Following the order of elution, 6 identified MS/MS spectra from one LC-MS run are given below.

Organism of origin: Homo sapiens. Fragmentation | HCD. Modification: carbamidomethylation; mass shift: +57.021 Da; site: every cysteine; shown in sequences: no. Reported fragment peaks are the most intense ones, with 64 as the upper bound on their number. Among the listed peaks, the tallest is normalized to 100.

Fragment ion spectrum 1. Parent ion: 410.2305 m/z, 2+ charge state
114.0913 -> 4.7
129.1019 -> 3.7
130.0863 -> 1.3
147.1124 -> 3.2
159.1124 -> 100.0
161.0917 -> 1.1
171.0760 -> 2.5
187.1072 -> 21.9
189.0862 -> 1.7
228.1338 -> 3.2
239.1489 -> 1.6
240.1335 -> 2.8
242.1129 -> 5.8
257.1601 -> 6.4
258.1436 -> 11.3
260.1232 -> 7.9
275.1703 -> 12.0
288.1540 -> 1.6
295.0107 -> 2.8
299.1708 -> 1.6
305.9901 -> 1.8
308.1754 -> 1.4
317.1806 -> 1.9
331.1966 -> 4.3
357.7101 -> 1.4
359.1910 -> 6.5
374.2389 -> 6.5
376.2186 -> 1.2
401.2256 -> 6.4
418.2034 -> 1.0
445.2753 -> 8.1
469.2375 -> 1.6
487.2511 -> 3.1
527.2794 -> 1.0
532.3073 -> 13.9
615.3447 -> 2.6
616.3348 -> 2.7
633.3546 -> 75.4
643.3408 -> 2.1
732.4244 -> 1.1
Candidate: SVTSAVQK [99%]
Precursor error: -4.1 ppm; Taxon: Homo sapiens
Annotated peaks:
a2 159.11
y6 633.35
b2 187.11
y5 532.31
y2 275.17
y2-NH3 258.14
y4 445.28
internal TSA 260.12
y3 374.24
internal VTSA 359.19
parent-H2O 2+ 401.23
y2-H2O 257.16
internal TSA-H2O 242.11
y1-H2O 129.10
y1 147.11
internal VQ 228.13
y6-H2O 615.34
internal TS-H2O 171.08
y6 2+ 317.18
internal TS 189.09
b3 288.15
internal AVQ 299.17
y6-H2O 2+ 308.18
y7-H2O 2+ 357.71
y1-NH3 130.09
y7 732.42
internal TS-CO 161.09
b6-H2O 527.28

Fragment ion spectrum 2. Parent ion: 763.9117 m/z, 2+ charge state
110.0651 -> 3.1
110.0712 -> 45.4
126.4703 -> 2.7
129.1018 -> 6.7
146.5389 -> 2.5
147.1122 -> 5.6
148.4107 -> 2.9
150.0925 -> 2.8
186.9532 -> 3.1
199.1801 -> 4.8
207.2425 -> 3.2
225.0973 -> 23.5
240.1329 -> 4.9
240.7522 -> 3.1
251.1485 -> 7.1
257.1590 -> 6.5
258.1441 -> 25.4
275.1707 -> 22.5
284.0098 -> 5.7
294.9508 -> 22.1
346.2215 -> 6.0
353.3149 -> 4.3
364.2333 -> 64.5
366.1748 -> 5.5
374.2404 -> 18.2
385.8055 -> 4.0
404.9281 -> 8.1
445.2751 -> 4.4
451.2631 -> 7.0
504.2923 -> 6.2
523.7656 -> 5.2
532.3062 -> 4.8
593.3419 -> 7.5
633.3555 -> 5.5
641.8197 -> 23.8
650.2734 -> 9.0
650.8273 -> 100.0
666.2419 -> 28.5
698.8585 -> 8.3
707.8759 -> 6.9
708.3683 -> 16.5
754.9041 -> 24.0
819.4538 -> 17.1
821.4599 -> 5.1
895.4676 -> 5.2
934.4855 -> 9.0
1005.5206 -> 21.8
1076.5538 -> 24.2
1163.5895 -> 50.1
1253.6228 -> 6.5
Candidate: ILHSAADSVTSAVQK [99%]
Precursor error: -0.8 ppm; Taxon: Homo sapiens
Annotated peaks:
y13 2+ 650.83
b3 364.23
y12 1163.59
Imm-H 110.07
y2-NH3 258.14
y11 1076.55
parent-H2O 2+ 754.90
y13-H2O 2+ 641.82
internal HS 225.10
y2 275.17
y10 1005.52
y3 374.24
y8 819.45
b7 708.37
y9 934.49
y14-NH3 2+ 698.86
b6 593.34
internal LH 251.15
b4 451.26
y1-H2O 129.10
y2-H2O 257.16
b5-H2O 504.29
b3-H2O 346.22
y1 147.11
y6 633.36
a2 199.18
y5 532.31
y4 445.28

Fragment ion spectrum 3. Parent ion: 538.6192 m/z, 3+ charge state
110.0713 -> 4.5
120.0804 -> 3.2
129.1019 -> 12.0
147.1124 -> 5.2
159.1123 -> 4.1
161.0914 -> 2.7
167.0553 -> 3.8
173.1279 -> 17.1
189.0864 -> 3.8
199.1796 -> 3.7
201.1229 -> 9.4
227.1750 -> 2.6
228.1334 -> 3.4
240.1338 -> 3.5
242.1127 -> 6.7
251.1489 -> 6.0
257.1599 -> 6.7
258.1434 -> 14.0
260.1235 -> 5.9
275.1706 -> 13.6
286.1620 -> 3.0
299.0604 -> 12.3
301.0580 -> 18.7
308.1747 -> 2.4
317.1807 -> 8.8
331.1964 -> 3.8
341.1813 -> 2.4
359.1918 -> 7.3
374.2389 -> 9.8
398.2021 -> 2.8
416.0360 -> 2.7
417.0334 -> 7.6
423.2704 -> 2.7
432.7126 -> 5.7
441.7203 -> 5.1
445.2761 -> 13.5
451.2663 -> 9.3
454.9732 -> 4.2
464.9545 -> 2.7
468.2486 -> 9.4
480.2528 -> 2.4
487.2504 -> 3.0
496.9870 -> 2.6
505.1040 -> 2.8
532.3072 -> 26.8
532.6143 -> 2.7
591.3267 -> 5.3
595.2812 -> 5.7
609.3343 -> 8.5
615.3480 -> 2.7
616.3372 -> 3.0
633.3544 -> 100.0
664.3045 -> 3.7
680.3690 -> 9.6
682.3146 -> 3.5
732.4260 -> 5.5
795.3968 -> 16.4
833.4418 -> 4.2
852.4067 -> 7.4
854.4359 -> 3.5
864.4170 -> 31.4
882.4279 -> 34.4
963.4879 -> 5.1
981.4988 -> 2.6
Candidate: SILHSAADSVTSAVQK [99%]
Precursor error: -3.9 ppm; Taxon: Homo sapiens
Annotated peaks:
y6 633.35
b9 882.43
b9-H2O 864.42
y5 532.31
a2 173.13
b8 795.40
y2-NH3 258.14
y2 275.17
y4 445.28
y1-H2O 129.10
y3 374.24
b7 680.37
b2 201.12
b4 451.27
y6 2+ 317.18
b6 609.33
internal VTSA 359.19
y2-H2O 257.16
internal TSA-H2O 242.11
internal LH 251.15
internal TSA 260.12
b9-H2O 2+ 432.71
y7 732.43
b6-H2O 591.33
y1 147.11
b9 2+ 441.72
b10-H2O 963.49
Imm-H 110.07
internal TS 189.09
internal IL-CO 199.18
a9 854.44
internal VQ 228.13
b8 2+ 398.20
internal TS-CO 161.09
a4 423.27
y6-H2O 615.35
parent-H2O 3+ 532.61
b10 981.50
internal IL 227.18
y6-H2O 2+ 308.17

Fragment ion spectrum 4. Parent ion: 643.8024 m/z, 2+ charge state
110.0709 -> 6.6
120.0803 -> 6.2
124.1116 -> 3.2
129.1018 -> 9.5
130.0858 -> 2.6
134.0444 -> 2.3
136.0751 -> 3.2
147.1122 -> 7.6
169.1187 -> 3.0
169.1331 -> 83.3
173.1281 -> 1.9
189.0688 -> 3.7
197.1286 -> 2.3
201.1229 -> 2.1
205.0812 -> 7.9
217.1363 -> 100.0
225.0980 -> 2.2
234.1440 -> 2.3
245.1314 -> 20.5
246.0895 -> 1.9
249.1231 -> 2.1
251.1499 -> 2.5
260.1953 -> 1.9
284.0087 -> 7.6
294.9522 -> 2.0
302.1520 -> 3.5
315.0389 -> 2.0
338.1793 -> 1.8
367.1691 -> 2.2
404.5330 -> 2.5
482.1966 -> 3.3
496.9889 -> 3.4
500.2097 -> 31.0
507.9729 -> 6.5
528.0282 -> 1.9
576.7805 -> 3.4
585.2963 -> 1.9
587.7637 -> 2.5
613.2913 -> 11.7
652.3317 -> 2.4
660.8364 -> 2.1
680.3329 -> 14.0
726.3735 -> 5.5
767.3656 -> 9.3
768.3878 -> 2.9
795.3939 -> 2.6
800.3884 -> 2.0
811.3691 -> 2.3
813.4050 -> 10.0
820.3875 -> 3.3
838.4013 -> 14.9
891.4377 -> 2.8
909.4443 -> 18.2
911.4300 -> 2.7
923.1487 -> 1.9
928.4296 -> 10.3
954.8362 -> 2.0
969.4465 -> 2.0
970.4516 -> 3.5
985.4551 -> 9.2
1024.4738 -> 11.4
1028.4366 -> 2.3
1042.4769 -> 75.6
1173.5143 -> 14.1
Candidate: IMGGN(deam)SILHSAAD [99%]
Precursor error: -5.4 ppm; Taxon: Homo sapiens
Annotated peaks:
a2 217.14
y11 1042.48
y5 500.21
b2 245.13
y12 1173.51
y6 613.29
y11-H2O 1024.47
y9 928.43
y8 813.41
y10 985.46
y2 205.08
Imm-H 110.07
y7 726.37
internal MG 189.07
b3 302.15
y5-H2O 482.20
y8-H2O 795.39
internal LH 251.15
y1 134.04
internal HS 225.10
internal HSAA 367.17
internal SI 201.12
internal MGG 246.09
internal SI-CO 173.13
internal LHS 338.18

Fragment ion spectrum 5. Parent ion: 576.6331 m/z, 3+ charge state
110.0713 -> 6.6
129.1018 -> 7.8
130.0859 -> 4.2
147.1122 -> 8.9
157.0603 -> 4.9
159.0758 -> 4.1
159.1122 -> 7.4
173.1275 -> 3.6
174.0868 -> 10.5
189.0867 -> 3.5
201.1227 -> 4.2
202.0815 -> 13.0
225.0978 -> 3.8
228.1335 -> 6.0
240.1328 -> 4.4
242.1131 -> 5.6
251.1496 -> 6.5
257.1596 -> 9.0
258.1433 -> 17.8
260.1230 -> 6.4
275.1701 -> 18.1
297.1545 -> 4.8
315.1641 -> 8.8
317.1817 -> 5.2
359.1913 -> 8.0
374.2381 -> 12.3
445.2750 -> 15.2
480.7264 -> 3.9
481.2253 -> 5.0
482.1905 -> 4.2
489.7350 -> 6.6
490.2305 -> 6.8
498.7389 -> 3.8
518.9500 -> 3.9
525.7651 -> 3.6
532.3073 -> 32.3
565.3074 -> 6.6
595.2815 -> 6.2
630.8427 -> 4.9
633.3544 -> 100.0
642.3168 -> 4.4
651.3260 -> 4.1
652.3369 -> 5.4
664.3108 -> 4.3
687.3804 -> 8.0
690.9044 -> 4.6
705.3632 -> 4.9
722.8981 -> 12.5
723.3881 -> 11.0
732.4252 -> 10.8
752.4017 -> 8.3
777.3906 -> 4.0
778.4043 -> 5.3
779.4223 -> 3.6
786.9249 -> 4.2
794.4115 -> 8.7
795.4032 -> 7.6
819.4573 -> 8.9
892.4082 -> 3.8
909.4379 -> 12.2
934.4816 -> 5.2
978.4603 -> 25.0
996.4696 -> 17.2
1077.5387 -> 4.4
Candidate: NSILHSAADSVTSAVQK [99%]
Precursor error: -4.3 ppm; Taxon: Homo sapiens
Annotated peaks:
y6 633.35
y5 532.31
b10-H2O 978.46
y2 275.17
y2-NH3 258.14
b10 996.47
y4 445.28
b2 202.08
y3 374.24
b9 909.44
y7 732.43
a2 174.09
y2-H2O 257.16
y1 147.11
y8 819.46
b3 315.16
b8 794.41
internal VTSA 359.19
y1-H2O 129.10
b10-NH3 2+ 490.23
Imm-H 110.07
b10-H2O 2+ 489.74
b5 565.31
internal LH 251.15
internal TSA 260.12
internal VQ 228.13
internal TSA-H2O 242.11
b6 652.34
y6 2+ 317.18
y9 934.48
b7-H2O 705.36
b3-H2O 297.15
b13 2+ 642.32
internal SI 201.12
y1-NH3 130.09
internal SA 159.08
b8-NH3 777.39
b10 2+ 498.74
internal HS 225.10
b9-NH3 892.41
internal SI-CO 173.13
internal TS 189.09

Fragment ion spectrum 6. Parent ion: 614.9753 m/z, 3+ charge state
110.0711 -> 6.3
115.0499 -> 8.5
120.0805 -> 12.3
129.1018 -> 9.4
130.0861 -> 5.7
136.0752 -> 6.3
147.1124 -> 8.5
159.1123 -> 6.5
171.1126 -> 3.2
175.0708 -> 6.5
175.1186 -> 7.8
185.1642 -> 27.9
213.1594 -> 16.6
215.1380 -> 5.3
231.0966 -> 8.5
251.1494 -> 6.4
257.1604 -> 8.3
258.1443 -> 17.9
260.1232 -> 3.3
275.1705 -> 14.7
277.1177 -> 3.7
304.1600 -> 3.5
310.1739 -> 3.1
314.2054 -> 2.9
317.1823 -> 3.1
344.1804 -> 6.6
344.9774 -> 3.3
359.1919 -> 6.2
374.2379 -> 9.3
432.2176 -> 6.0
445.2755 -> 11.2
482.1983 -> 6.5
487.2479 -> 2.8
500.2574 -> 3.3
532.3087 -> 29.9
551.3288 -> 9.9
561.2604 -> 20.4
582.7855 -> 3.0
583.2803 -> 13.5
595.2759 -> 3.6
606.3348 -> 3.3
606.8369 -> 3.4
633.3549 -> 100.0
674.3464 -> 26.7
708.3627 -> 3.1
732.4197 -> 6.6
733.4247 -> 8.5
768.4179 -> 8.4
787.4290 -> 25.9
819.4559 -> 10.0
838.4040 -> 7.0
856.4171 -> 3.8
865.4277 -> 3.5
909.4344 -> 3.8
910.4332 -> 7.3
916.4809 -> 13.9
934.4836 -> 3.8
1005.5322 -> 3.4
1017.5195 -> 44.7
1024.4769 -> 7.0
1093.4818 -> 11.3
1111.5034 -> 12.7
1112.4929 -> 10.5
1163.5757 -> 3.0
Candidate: GGN(deam)SILHSAADSVTSAVQK [99%]
Precursor error: -4.3 ppm; Taxon: Homo sapiens
Annotated peaks:
y6 633.35
y5 532.31
y2-NH3 258.14
y2 275.17
y9-H2O 916.48
b12 1111.50
b12-H2O 1093.48
y4 445.28
y8 819.46
y1-H2O 129.10
y3 374.24
y1 147.11
b2 115.05
y2-H2O 257.16
b11 1024.48
b9 838.40
y7 732.42
internal LH 251.15
Imm-H 110.07
internal VTSA 359.19
y1-NH3 130.09
y9 934.48
b10 909.43
y17-NH3 2+ 856.42
y10 1005.53
internal TSA 260.12
internal AV 171.11
y6 2+ 317.18
y12 1163.58
internal SIL 314.21